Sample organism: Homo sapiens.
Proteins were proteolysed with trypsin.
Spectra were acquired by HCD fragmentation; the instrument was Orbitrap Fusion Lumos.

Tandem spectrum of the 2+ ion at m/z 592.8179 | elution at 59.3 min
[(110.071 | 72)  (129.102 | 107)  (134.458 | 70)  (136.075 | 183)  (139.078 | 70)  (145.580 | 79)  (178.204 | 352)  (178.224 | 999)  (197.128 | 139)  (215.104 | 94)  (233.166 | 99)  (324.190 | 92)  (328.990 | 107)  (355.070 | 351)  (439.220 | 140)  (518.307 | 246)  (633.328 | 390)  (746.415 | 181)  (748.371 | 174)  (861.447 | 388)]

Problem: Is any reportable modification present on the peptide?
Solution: Yes. Modification entry: cyclisation to pyroglutamate on the N-terminus and a diglycine remnant of ubiquitin on K8.

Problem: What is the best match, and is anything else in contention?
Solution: {"[-17.0265]-QIVDLDTK[+114.0429]R": 0.99}

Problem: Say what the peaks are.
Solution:
- a2, 197.128
- b3, 324.190
- b4, 439.220
- y3, 518.307
- y4, 633.328
- y5, 746.415
- y6, 861.447

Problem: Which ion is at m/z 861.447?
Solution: The identity of the m/z 861.447 peak is y6: the last 6 residues (DLDTKR), charge 1+.

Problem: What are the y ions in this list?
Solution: y3, y4, y5 and y6.